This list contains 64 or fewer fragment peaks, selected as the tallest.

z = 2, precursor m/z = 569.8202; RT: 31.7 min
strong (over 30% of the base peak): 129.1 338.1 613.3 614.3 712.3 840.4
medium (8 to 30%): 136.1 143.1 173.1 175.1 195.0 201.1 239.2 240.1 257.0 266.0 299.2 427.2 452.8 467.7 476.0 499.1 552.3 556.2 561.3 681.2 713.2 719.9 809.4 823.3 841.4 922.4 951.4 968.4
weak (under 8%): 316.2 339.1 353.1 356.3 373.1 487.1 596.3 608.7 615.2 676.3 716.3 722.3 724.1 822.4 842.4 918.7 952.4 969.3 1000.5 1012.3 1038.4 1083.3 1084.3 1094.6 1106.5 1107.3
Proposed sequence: GLQQVGGPLNR, high, 99%
Modified residues: none | Molecular formula: C48H83N17O15 | Calculated monoisotopic mass: 1137.6255 Da | Mass error: +0.3 ppm | Explained intensity: 45% | Bonds covered: 7 of 10
Peak labels:
613.3 y6
712.3 y7
614.3 y6 iso1
840.4 y8
143.1 a2
175.1 y1
556.2 y5
499.1 y4
299.2 b3
427.2 b4
823.3 y8-NH3
951.4 y9-NH3
968.4 y9
596.3 y6-NH3
952.4 y9-NH3 iso1
969.3 y9 iso1

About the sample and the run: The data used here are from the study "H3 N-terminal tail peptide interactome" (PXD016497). Biological source: Xenopus laevis. The protein sample was treated with trypsin for digestion. Which instrument and fragmentation? Orbitrap Fusion and HCD. Low-resolution MS/MS; allow 0.5 m/z on fragment masses.